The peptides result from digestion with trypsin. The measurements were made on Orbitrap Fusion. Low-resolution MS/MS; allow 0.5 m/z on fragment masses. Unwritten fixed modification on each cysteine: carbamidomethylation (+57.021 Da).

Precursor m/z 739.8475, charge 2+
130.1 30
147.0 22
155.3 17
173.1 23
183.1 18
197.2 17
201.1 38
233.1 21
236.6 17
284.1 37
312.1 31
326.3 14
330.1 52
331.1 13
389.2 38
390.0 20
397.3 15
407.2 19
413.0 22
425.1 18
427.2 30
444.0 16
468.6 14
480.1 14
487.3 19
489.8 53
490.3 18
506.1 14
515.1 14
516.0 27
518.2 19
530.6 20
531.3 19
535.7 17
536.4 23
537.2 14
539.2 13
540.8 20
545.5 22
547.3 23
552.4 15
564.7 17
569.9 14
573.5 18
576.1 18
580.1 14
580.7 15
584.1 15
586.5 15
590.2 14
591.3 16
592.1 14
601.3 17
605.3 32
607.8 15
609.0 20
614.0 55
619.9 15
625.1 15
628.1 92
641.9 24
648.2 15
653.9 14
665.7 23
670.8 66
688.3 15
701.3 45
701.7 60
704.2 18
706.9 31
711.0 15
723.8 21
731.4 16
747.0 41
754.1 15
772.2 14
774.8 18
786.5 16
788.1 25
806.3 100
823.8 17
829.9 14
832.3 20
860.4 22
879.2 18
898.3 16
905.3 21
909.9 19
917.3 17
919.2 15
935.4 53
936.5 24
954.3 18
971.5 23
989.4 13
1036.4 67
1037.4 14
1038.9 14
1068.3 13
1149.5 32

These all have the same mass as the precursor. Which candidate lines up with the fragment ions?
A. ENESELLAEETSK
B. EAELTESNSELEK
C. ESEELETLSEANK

The answer is EAELTESNSELEK, option B. Matched b and y ions: 2 for A, 11 for B and 2 for C.

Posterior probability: 99%
Fragment annotation:
147.0	y_1+
173.1	a_2+
183.1	b_2-H2O+
201.1	b_2+
312.1	b_3-H2O+
330.1	b_3+
389.2	y_3+
425.1	b_4-H2O+
518.2	y_4+
605.3	y_5+
806.3	y_7+
935.4	y_8+
936.5	y_8+ 13C
1036.4	y_9+
1037.4	y_9+ 13C
1149.5	y_10+